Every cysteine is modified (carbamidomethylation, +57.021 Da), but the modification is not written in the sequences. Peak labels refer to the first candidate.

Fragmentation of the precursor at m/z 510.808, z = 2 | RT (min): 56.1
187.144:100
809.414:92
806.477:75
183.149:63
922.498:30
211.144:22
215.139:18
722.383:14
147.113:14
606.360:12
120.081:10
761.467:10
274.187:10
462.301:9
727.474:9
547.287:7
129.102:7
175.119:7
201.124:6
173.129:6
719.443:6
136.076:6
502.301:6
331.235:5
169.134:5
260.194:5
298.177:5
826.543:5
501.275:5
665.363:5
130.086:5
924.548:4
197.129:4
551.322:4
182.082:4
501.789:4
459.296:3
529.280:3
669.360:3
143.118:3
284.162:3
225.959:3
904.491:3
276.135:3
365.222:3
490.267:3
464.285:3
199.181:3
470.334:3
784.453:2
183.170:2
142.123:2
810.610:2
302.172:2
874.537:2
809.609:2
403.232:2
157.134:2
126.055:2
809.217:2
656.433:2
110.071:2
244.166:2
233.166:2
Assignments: 147.113 [y1]; 260.194 [y2]; 331.235 [y3]; 459.296 [y4]; 606.360 [y5]; 719.443 [y6]; 806.477 [y7]; 215.139 [b2]; 302.172 [b3]; 129.102 [y1-H2O]; 130.086 [y1-NH3]; 197.129 [b2-H2O]; 284.162 [b3-H2O]; 187.144 [a2]; 502.301 [precursor-NH3^2]; 173.129 [internal IS-CO]; 201.124 [internal IS]; 276.135 [internal FQ]; 120.081 [imm F]
Rank 1: TISLFQALK (confident)
Modified residues: none
Chemical formula: C48H81N11O13
Share of listed intensity explained: 43%
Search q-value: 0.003
Residues whose order the peaks leave open: T1-I2

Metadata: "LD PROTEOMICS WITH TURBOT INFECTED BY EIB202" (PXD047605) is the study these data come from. Sample organism: Scophthalmus maximus. The sample: material: liver lipid droplets; time: 48 hours post-injection; treatment: PBS injection (control). For digestion, trypsin was used. MS/MS on Q Exactive HF, fragmentation by HCD.